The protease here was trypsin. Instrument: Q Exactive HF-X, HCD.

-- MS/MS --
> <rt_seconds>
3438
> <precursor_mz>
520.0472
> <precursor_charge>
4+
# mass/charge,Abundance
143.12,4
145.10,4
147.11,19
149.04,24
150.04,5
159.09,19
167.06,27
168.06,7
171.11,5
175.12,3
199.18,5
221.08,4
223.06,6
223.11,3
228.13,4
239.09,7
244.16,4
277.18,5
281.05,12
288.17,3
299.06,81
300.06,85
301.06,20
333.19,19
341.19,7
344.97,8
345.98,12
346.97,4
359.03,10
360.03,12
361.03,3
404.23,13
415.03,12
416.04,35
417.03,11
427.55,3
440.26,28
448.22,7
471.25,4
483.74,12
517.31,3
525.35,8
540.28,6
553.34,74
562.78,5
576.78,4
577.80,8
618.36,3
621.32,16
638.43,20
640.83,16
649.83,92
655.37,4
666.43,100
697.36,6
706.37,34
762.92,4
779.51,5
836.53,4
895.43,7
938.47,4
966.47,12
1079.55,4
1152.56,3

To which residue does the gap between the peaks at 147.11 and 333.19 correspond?
With a residue mass of 186.08, tryptophan (W) matches the gap of 186.08.

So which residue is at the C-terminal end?
K = lysine.

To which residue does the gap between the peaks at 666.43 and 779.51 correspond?
The match is leucine or isoleucine (L/I): gap 113.08, residue mass 113.08.

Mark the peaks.
143.12 is IG-CO internal, 147.11 is y1, 159.09 is imm(W), 171.11 is IG internal, 277.18 is b5 2+, 333.19 is y2, 341.19 is b3, 404.23 is y3, 440.26 is b4, 471.25 is y13 3+, 517.31 is y4, 525.35 is a5, 553.34 is b5, 577.80 is y10 2+, 618.36 is y5, 621.32 is y11 2+, 638.43 is a6, 640.83 is y12-H2O 2+, 649.83 is y12 2+, 655.37 is y18 3+, 666.43 is b6, 706.37 is y13 2+, 762.92 is y14 2+, 779.51 is b7, 836.53 is b8

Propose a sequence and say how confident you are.
  [Acetyl]-AARVLIIGSGGREHTLAWK (99%)

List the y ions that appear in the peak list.
y1, y2, y3, y4, y5, y10, y11, y12, y13, y14 and y18.

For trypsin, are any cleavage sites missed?
2 found, after R3 and R12.

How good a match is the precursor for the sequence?
The error is +0.2 ppm, given a calculated m/z of 520.0471.